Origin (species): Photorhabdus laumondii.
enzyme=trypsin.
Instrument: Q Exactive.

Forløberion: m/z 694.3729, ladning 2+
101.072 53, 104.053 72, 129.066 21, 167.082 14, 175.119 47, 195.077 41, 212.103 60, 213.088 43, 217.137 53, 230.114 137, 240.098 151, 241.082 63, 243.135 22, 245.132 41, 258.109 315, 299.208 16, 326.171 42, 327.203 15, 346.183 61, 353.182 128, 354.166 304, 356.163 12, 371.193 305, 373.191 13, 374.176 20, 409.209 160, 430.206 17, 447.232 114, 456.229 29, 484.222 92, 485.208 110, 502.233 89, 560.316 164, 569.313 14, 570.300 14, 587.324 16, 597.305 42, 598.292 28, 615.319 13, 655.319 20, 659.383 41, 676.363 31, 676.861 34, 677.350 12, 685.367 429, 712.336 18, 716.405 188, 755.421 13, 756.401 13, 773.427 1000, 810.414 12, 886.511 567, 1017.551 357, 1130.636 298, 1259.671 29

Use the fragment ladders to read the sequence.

For the precursor at m/z 694.3729 in charge state 2+, the neutral mass is 1386.731 Da.

In the y series, reading runs from the C-terminus and begins at water plus a proton (19.018):
y1 175.119: +156.101 = R
y3 346.183: +171.064 = perhaps G + N (order unknown)
y4 447.232: +101.049 = T
y5 560.316: +113.084 = L/I
y6 659.383: +99.067 = V
y7 716.405: +57.022 = G
y8 773.427: +57.022 = G
y9 886.511: +113.084 = L/I
y10 1017.551: +131.040 = M
y11 1130.636: +113.085 = L/I
y12 1259.671: +129.035 = E
Interval from the last y ion to the full peptide (MH+): 128.07 = Q

b ladder from the N-terminus, baseline proton = 1.007:
b2 258.109: +257.102 = perhaps A + W, or C(+57.02) + P, or E + Q (order unknown)
b3 371.193: +113.084 = L/I
b4 502.233: +131.040 = M
b5 615.319: +113.086 = L/I

These singly charged ions give only part of the sequence: QELMLGGVLT(171.064 Da)R. Mass does not tell L from I, so L stands for either.

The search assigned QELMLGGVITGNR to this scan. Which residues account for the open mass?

171.064: GN, 171.064 by calculation
The whole peptide comes to 1386.729 Da, against 1386.731 measured.

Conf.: 0.99
Ions assigned:
ion	m/z
a1	101.07
imm(M)	104.05
y1	175.12
int. LM-CO	217.14
a2	230.11
b2-H2O	240.10
b2-NH3	241.08
int. EL	243.14
int. LM	245.13
b2	258.11
int. LGGV	327.20
y3	346.18
b3-H2O	353.18
b3-NH3	354.17
int. ELM-H2O	356.16
b3	371.19
int. ELM	374.18
y4-NH3	430.21
y4	447.23
b4-H2O	484.22
b4-NH3	485.21
b4	502.23
y5	560.32
a5	587.32
b5-H2O	597.31
b5-NH3	598.29
b5	615.32
y6	659.38
precursor-H2O++	685.37
b7-NH3	712.34
y7	716.41
y8-H2O	755.42
y8-NH3	756.40
y8	773.43
b8-H2O	810.41
y9	886.51
y10	1017.55
y11	1130.64
y12	1259.67